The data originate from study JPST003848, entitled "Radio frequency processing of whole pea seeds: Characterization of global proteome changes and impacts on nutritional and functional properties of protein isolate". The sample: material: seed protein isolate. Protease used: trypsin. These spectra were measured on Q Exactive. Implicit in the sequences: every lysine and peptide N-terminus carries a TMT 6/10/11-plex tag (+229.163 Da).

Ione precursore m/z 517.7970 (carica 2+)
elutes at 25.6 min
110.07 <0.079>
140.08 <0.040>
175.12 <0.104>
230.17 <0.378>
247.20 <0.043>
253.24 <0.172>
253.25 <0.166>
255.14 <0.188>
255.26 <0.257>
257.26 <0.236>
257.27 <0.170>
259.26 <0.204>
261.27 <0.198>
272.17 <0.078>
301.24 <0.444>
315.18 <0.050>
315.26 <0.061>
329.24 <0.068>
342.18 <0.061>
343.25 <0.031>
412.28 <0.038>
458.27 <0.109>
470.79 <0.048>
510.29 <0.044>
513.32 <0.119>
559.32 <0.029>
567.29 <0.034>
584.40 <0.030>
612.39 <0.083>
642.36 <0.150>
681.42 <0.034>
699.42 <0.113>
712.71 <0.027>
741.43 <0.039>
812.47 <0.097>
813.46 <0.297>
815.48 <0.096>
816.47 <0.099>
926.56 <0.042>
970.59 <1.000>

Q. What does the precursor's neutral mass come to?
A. First m/z − 1.00728, then × 2: 1033.579 Da.

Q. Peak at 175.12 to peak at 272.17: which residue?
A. With a residue mass of 97.05, proline (P) matches the gap of 97.05.

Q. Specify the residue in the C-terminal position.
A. Arginine [R].

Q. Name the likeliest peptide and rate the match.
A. VM(+15.99)TVSPR, probability 99%

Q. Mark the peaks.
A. y1 at 175.12, intact tag at 230.17, y2-NH3 at 255.14, y2 at 272.17, a1 at 301.24, b1 at 329.24, y3-NH3 at 342.18, b2-CH4SO at 412.28, y4 at 458.27, b3-CH4SO at 513.32, y5 at 559.32, b4-CH4SO at 612.39, y6-CH4SO at 642.36, b5-CH4SO at 699.42

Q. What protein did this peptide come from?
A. Granule-bound starch synthase 1, chloroplastic/amyloplastic (Q43092, Pisum sativum), residues 113 to 119; it is shared, with other genes numbering 1.

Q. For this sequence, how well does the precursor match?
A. Since the calculated m/z is 517.7969, the error works out to +0.1 ppm.